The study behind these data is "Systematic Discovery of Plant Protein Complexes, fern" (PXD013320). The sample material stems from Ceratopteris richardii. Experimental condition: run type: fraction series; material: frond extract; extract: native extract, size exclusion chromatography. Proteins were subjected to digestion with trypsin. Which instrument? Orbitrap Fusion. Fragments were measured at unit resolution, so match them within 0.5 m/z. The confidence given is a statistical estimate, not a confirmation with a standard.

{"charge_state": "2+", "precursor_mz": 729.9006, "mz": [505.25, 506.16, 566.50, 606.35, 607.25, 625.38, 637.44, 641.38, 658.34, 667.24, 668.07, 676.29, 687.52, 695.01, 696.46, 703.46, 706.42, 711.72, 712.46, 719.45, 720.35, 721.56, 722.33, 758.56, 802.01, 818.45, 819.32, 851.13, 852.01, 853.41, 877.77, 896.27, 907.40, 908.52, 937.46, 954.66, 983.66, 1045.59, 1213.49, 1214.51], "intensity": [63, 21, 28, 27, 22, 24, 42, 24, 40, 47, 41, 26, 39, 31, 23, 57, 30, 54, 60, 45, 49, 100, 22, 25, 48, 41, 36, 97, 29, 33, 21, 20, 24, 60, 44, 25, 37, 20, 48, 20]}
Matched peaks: y5 = 505.25 | y6 = 606.35 | y7 = 719.45 | y8 = 818.45 | y10 = 1045.59 | b6 = 641.38 | b8 = 853.41 | b9 = 954.66 | b12 = 1213.49 | y5 13C = 506.16 | b12 13C = 1214.51
Best match: ATQLNIVLTN[+0.9840]GSAR - medium